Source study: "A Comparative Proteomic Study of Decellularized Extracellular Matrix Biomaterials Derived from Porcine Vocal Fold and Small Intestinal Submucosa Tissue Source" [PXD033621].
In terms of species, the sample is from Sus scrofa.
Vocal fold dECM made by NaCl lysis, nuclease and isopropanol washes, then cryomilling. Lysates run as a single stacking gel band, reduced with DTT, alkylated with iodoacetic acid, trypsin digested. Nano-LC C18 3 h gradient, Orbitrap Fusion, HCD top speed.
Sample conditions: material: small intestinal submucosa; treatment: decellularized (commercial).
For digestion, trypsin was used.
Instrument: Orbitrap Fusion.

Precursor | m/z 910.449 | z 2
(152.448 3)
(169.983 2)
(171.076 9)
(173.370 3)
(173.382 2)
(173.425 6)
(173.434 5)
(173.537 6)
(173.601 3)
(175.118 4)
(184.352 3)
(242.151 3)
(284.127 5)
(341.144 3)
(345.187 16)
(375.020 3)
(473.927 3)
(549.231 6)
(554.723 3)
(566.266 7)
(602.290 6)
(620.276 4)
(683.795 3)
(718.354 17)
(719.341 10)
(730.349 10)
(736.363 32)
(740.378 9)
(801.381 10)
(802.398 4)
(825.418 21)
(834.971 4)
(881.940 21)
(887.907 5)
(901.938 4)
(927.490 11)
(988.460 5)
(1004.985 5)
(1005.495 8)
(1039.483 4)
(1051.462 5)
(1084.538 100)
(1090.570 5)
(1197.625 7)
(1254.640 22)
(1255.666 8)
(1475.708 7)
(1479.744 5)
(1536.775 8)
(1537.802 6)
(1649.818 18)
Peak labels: y1 +R = 175.118, y3 +P(ox)G = 345.187, y6 +AGE = 602.290, y8 +GA = 730.349, y9 +A = 801.381, y12 +P(ox)GL = 1084.538, y13 +L = 1197.625, y14 +G = 1254.640, y16 +PQ = 1479.744, y16²⁺ = 740.378, y17 +G = 1536.775, y18 +P(ox) = 1649.818, y18²⁺ = 825.418, y19²⁺ +P(ox) = 881.940, b2 +GP(ox) = 171.076, b3 +P(ox) = 284.127, b4 +G = 341.144, b6 +PQ = 566.266, b8 +GL = 736.363, b12 = 1090.570, b17 = 1475.708, b6-NH3 = 549.231, b8-H2O = 718.354, b8-NH3 = 719.341, parent-NH3²⁺ = 901.938, int GLA = 242.151
Best candidate: GP(ox)P(ox)GPQGLP(ox)GLAGAAGEP(ox)GR - 75%
Neutral mass: 1818.883 Da